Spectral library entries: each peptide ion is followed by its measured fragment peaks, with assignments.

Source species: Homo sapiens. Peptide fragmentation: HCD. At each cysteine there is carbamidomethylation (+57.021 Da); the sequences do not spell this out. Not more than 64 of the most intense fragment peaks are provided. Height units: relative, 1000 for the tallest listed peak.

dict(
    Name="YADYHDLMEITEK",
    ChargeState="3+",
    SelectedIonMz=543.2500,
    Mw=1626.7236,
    mz=[110.072, 119.050, 120.081, 129.103, 130.087, 136.076, 136.086, 147.113, 157.134, 175.120, 185.129, 185.165, 199.181, 201.124, 207.113, 211.144, 215.140, 233.165, 235.108, 243.134, 244.129, 247.109, 261.160, 276.163, 279.171, 300.156, 318.183, 339.241, 360.191, 377.205, 381.682, 398.144, 416.158, 423.235, 490.289, 522.238, 525.322, 529.302, 558.273, 595.287, 602.224, 619.332, 634.858, 635.319, 639.812, 640.311, 652.304, 684.389, 697.319, 707.841, 709.344, 732.839, 734.387, 735.401, 750.373, 758.430, 763.344, 780.362, 847.479, 863.444, 893.468, 899.442, 975.385, 978.482],
    i=[187, 87, 449, 411, 100, 1000, 40, 176, 120, 132, 42, 139, 35, 88, 235, 37, 130, 208, 46, 43, 41, 48, 90, 41, 91, 37, 46, 92, 38, 144, 92, 35, 37, 178, 49, 54, 56, 46, 245, 43, 97, 114, 55, 44, 52, 53, 452, 108, 104, 47, 43, 265, 135, 89, 46, 43, 187, 263, 38, 40, 35, 132, 86, 195],
    annotation=["immonium H", "", "", "y1-H2O+", "y1-NH3+", "immonium Y", "", "y1+", "", "", "", "", "", "", "a2+", "", "", "", "b2+", "", "", "", "", "", "", "", "", "", "", "y3+", "", "", "int DYH", "", "y4+", "", "", "", "y9++", "", "", "y5+", "", "", "y10++", "y10++ M+1", "", "", "y11++", "", "", "y12++", "", "", "y6+", "", "", "", "", "", "", "", "", "y8+"]
)
ID confidence: very high, 99%